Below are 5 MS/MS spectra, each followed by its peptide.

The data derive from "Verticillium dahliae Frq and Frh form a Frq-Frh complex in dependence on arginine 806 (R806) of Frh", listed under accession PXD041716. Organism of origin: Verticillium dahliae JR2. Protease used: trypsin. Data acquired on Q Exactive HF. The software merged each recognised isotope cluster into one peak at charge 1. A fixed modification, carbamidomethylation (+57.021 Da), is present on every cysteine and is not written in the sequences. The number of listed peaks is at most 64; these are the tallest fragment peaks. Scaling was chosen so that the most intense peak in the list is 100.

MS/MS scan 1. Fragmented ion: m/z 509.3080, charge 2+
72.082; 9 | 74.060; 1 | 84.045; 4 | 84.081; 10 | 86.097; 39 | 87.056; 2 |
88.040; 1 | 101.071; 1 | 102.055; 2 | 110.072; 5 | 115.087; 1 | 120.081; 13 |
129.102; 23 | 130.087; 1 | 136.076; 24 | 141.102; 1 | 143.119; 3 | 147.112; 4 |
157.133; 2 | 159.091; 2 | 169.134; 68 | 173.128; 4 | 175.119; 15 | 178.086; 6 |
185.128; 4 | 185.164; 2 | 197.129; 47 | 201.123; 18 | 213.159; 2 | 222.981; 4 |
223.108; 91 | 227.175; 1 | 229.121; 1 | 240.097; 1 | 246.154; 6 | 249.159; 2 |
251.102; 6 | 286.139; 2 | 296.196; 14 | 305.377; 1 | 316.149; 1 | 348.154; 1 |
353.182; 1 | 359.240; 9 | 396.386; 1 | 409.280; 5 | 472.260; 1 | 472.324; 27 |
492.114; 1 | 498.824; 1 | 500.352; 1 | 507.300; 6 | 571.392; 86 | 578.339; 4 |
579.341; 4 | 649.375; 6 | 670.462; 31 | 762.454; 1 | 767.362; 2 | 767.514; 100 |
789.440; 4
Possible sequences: {"SYPVVLLAR": "99%"}
Mods: none | Monoisotopic mass: 1016.6019 Da
Ions assigned:
72.082; 9 V immonium | 74.060; 1 unknown | 84.045; 4 unknown | 84.081; 10 unknown | 86.097; 39 L/I immonium | 87.056; 2 unknown |
88.040; 1 unknown | 101.071; 1 unknown | 102.055; 2 unknown | 110.072; 5 unknown | 115.087; 1 unknown | 120.081; 13 unknown |
129.102; 23 unknown | 130.087; 1 unknown | 136.076; 24 Y immonium | 141.102; 1 unknown | 143.119; 3 unknown | 147.112; 4 unknown |
157.133; 2 internal LA-CO | 159.091; 2 unknown | 169.134; 68 internal PV-CO | 173.128; 4 unknown | 175.119; 15 y1 | 178.086; 6 unknown |
185.128; 4 internal LA | 185.164; 2 internal VL-CO | 197.129; 47 internal PV | 201.123; 18 unknown | 213.159; 2 internal VL | 222.981; 4 unknown |
223.108; 91 a2 | 227.175; 1 internal LL | 229.121; 1 unknown | 240.097; 1 unknown | 246.154; 6 y2 | 249.159; 2 unknown |
251.102; 6 b2 | 286.139; 2 unknown | 296.196; 14 internal PVV | 305.377; 1 unknown | 316.149; 1 unknown | 348.154; 1 b3 |
353.182; 1 unknown | 359.240; 9 y3 | 396.386; 1 unknown | 409.280; 5 internal PVVL | 472.260; 1 unknown | 472.324; 27 y4 |
492.114; 1 unknown | 498.824; 1 unknown | 500.352; 1 unknown | 507.300; 6 unknown | 571.392; 86 y5 | 578.339; 4 unknown |
579.341; 4 unknown | 649.375; 6 unknown | 670.462; 31 y6 | 762.454; 1 unknown | 767.362; 2 unknown | 767.514; 100 y7 |
789.440; 4 unknown

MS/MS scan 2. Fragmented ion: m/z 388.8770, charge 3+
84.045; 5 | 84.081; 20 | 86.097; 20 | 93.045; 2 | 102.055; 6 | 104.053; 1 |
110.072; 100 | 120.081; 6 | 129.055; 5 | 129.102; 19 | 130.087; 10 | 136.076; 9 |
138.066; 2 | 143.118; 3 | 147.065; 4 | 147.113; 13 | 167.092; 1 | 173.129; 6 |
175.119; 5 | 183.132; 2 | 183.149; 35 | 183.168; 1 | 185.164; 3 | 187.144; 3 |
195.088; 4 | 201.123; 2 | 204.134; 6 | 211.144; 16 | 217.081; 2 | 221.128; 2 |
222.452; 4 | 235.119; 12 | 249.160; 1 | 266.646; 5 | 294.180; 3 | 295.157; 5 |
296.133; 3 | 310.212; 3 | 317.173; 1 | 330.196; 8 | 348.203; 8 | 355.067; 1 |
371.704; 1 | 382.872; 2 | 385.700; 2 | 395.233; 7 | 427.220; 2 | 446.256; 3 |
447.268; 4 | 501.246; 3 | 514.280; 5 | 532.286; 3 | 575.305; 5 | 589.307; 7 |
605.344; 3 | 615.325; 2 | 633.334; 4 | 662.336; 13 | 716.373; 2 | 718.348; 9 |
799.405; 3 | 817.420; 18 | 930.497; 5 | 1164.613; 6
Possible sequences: {"HPIVEGHTFK": "99%"}
Mods: none | Monoisotopic mass: 1163.6087 Da
Ions assigned:
84.045; 5 E-H2O immonium | 84.081; 20 K-NH3 immonium | 86.097; 20 L/I immonium | 93.045; 2 unknown | 102.055; 6 E immonium | 104.053; 1 unknown |
110.072; 100 H immonium | 120.081; 6 F immonium | 129.055; 5 unknown | 129.102; 19 y1-H2O | 130.087; 10 y1-NH3 | 136.076; 9 unknown |
138.066; 2 unknown | 143.118; 3 unknown | 147.065; 4 unknown | 147.113; 13 y1 | 167.092; 1 internal GH-CO | 173.129; 6 unknown |
175.119; 5 unknown | 183.132; 2 unknown | 183.149; 35 internal PI-CO | 183.168; 1 unknown | 185.164; 3 unknown | 187.144; 3 unknown |
195.088; 4 internal GH | 201.123; 2 unknown | 204.134; 6 unknown | 211.144; 16 internal PI | 217.081; 2 unknown | 221.128; 2 unknown |
222.452; 4 unknown | 235.119; 12 b2 | 249.160; 1 unknown | 266.646; 5 y4^2 | 294.180; 3 y2 | 295.157; 5 y5^2 |
296.133; 3 internal GHT | 310.212; 3 internal PIV | 317.173; 1 b6^2 | 330.196; 8 b3-H2O | 348.203; 8 b3 | 355.067; 1 unknown |
371.704; 1 unknown | 382.872; 2 prec-H2O^3 | 385.700; 2 b7^2 | 395.233; 7 unknown | 427.220; 2 b8-H2O^2 | 446.256; 3 unknown |
447.268; 4 b4 | 501.246; 3 unknown | 514.280; 5 y9^2 | 532.286; 3 y4 | 575.305; 5 unknown | 589.307; 7 y5 |
605.344; 3 unknown | 615.325; 2 b6-H2O | 633.334; 4 b6 | 662.336; 13 unknown | 716.373; 2 unknown | 718.348; 9 y6 |
799.405; 3 y7-H2O | 817.420; 18 y7 | 930.497; 5 y8 | 1164.613; 6 prec

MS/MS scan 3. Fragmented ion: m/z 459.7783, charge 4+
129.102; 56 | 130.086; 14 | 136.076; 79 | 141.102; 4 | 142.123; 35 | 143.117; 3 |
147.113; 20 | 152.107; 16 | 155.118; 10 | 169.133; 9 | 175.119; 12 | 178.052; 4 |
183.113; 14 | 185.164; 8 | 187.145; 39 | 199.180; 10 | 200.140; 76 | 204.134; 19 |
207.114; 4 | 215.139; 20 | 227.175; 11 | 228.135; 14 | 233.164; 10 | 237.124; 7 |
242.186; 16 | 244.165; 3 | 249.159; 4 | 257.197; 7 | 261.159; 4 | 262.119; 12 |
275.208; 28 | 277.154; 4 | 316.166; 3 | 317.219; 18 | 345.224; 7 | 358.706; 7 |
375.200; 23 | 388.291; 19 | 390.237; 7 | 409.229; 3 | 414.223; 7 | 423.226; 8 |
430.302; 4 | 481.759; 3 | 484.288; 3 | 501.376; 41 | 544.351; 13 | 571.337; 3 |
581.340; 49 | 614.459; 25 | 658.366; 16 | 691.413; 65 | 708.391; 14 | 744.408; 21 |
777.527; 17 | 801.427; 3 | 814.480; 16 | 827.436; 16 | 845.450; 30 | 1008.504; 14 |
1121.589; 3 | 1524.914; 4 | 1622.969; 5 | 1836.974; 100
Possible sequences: {"LTPLRVDYTYLLIKK": "99%"}
Mods: none | Monoisotopic mass: 1835.0921 Da
Ions assigned:
129.102; 56 y1-H2O | 130.086; 14 y1-NH3 | 136.076; 79 Y immonium | 141.102; 4 unknown | 142.123; 35 unknown | 143.117; 3 unknown |
147.113; 20 y1 | 152.107; 16 unknown | 155.118; 10 unknown | 169.133; 9 unknown | 175.119; 12 unknown | 178.052; 4 unknown |
183.113; 14 unknown | 185.164; 8 unknown | 187.145; 39 a2 | 199.180; 10 unknown | 200.140; 76 unknown | 204.134; 19 unknown |
207.114; 4 unknown | 215.139; 20 b2 | 227.175; 11 unknown | 228.135; 14 unknown | 233.164; 10 unknown | 237.124; 7 unknown |
242.186; 16 unknown | 244.165; 3 unknown | 249.159; 4 unknown | 257.197; 7 y2-H2O | 261.159; 4 unknown | 262.119; 12 unknown |
275.208; 28 y2 | 277.154; 4 unknown | 316.166; 3 unknown | 317.219; 18 unknown | 345.224; 7 unknown | 358.706; 7 unknown |
375.200; 23 unknown | 388.291; 19 y3 | 390.237; 7 internal YLL | 409.229; 3 unknown | 414.223; 7 unknown | 423.226; 8 unknown |
430.302; 4 unknown | 481.759; 3 unknown | 484.288; 3 internal LRVD | 501.376; 41 y4 | 544.351; 13 unknown | 571.337; 3 unknown |
581.340; 49 internal PLRVD | 614.459; 25 y5 | 658.366; 16 unknown | 691.413; 65 unknown | 708.391; 14 unknown | 744.408; 21 internal PLRVDY |
777.527; 17 y6 | 801.427; 3 unknown | 814.480; 16 unknown | 827.436; 16 unknown | 845.450; 30 unknown | 1008.504; 14 unknown |
1121.589; 3 unknown | 1524.914; 4 y12 | 1622.969; 5 unknown | 1836.974; 100 unknown

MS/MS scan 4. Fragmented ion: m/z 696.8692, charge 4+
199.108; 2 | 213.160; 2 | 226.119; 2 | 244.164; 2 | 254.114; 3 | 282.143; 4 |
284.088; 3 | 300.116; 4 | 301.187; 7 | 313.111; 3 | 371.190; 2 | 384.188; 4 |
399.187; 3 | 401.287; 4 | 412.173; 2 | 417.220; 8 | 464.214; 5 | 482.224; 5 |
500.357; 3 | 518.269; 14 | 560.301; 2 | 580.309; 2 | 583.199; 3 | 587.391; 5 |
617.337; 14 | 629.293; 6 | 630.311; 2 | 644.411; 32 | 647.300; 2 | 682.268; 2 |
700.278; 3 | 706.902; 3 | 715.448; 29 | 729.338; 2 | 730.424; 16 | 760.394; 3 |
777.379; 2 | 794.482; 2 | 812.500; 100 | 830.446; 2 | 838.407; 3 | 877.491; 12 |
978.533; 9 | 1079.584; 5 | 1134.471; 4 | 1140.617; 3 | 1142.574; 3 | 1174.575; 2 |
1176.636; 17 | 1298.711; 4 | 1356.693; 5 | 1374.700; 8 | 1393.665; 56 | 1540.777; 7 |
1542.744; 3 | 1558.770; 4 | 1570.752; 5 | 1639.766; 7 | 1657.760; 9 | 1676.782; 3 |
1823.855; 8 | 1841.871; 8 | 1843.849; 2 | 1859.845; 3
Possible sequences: {"EGDPSDVLSLHTHSISPSLPAGSVLLR": "90%"}
Mods: none | Monoisotopic mass: 2783.4454 Da
Ions assigned:
199.108; 2 unknown | 213.160; 2 internal VL | 226.119; 2 internal PAG | 244.164; 2 unknown | 254.114; 3 unknown | 282.143; 4 unknown |
284.088; 3 b3-H2O | 300.116; 4 unknown | 301.187; 7 unknown | 313.111; 3 unknown | 371.190; 2 unknown | 384.188; 4 unknown |
399.187; 3 internal PSDV | 401.287; 4 y3 | 412.173; 2 unknown | 417.220; 8 unknown | 464.214; 5 unknown | 482.224; 5 unknown |
500.357; 3 y4 | 518.269; 14 unknown | 560.301; 2 unknown | 580.309; 2 unknown | 583.199; 3 b6-H2O | 587.391; 5 y5 |
617.337; 14 unknown | 629.293; 6 unknown | 630.311; 2 unknown | 644.411; 32 y6 | 647.300; 2 unknown | 682.268; 2 b7-H2O |
700.278; 3 b7 | 706.902; 3 unknown | 715.448; 29 y7 | 729.338; 2 b14-H2O^2 | 730.424; 16 unknown | 760.394; 3 unknown |
777.379; 2 unknown | 794.482; 2 y8-H2O | 812.500; 100 y8 | 830.446; 2 unknown | 838.407; 3 b16^2 | 877.491; 12 y17-H2O^2 |
978.533; 9 unknown | 1079.584; 5 unknown | 1134.471; 4 unknown | 1140.617; 3 unknown | 1142.574; 3 unknown | 1174.575; 2 unknown |
1176.636; 17 unknown | 1298.711; 4 unknown | 1356.693; 5 unknown | 1374.700; 8 unknown | 1393.665; 56 unknown | 1540.777; 7 unknown |
1542.744; 3 unknown | 1558.770; 4 unknown | 1570.752; 5 b15-H2O | 1639.766; 7 unknown | 1657.760; 9 b16-H2O | 1676.782; 3 unknown |
1823.855; 8 unknown | 1841.871; 8 b18-H2O | 1843.849; 2 unknown | 1859.845; 3 unknown

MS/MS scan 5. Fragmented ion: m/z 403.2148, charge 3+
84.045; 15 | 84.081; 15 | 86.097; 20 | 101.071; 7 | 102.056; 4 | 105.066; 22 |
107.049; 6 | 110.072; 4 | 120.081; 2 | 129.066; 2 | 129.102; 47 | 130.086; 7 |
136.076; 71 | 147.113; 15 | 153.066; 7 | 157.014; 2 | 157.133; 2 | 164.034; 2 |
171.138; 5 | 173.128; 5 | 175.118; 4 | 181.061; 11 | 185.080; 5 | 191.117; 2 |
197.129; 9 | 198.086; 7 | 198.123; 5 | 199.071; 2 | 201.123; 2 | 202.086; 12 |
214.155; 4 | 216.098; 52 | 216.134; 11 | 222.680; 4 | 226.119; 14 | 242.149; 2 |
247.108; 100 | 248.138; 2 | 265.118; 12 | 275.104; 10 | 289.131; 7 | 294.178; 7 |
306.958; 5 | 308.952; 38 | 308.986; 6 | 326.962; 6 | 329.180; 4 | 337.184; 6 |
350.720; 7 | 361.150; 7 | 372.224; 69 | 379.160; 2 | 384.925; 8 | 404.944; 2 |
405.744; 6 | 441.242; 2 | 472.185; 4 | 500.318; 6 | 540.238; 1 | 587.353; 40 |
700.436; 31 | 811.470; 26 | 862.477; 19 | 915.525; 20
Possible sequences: {"EYSQISKPQK": "99%"}
Mods: none | Monoisotopic mass: 1206.6245 Da
Ions assigned:
84.045; 15 E-H2O immonium | 84.081; 15 K-NH3 immonium | 86.097; 20 L/I immonium | 101.071; 7 Q immonium | 102.056; 4 a1 | 105.066; 22 unknown |
107.049; 6 unknown | 110.072; 4 unknown | 120.081; 2 unknown | 129.066; 2 unknown | 129.102; 47 y1-H2O | 130.086; 7 y1-NH3 |
136.076; 71 Y immonium | 147.113; 15 y1 | 153.066; 7 unknown | 157.014; 2 unknown | 157.133; 2 unknown | 164.034; 2 unknown |
171.138; 5 unknown | 173.128; 5 internal IS-CO | 175.118; 4 unknown | 181.061; 11 unknown | 185.080; 5 unknown | 191.117; 2 unknown |
197.129; 9 unknown | 198.086; 7 internal SQ-H2O | 198.123; 5 internal PQ-CO | 199.071; 2 unknown | 201.123; 2 internal IS | 202.086; 12 unknown |
214.155; 4 unknown | 216.098; 52 internal SQ | 216.134; 11 internal SK | 222.680; 4 unknown | 226.119; 14 internal PQ | 242.149; 2 y4-NH3^2 |
247.108; 100 unknown | 248.138; 2 unknown | 265.118; 12 a2 | 275.104; 10 b2-H2O | 289.131; 7 unknown | 294.178; 7 y5^2 |
306.958; 5 unknown | 308.952; 38 unknown | 308.986; 6 unknown | 326.962; 6 unknown | 329.180; 4 internal SQI | 337.184; 6 unknown |
350.720; 7 y6^2 | 361.150; 7 internal YSQ-H2O | 372.224; 69 y3 | 379.160; 2 internal YSQ | 384.925; 8 unknown | 404.944; 2 unknown |
405.744; 6 y7-H2O^2 | 441.242; 2 internal SKPQ | 472.185; 4 unknown | 500.318; 6 y4 | 540.238; 1 unknown | 587.353; 40 y5 |
700.436; 31 y6 | 811.470; 26 y7-NH3 | 862.477; 19 unknown | 915.525; 20 y8